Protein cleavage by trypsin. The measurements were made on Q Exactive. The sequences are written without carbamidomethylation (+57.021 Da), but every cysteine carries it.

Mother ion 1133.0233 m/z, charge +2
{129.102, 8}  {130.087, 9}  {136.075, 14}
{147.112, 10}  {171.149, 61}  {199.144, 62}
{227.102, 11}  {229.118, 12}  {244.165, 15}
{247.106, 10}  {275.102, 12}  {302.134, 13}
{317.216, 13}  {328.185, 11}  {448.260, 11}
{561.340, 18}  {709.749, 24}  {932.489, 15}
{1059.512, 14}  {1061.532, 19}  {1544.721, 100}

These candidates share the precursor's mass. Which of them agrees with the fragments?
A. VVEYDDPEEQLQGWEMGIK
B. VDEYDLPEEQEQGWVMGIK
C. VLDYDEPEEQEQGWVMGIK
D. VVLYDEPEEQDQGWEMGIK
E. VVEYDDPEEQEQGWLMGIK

Best fit: E
Matched fragment ions of the b and y series: 7 for A, 3 for B, 4 for C, 4 for D and 9 for E.

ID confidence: 0.99
Assigned peaks: 147.112 is y_1, 317.216 is y_3, 448.260 is y_4, 561.340 is y_5, 932.489 is y_8, 1061.532 is y_9, 1544.721 is y_13, 199.144 is b_2, 328.185 is b_3, 129.102 is y_1-H2O, 130.087 is y_1-NH3, 171.149 is a_2, 227.102 is internal PE, 229.118 is internal VE, 136.075 is imm(Y)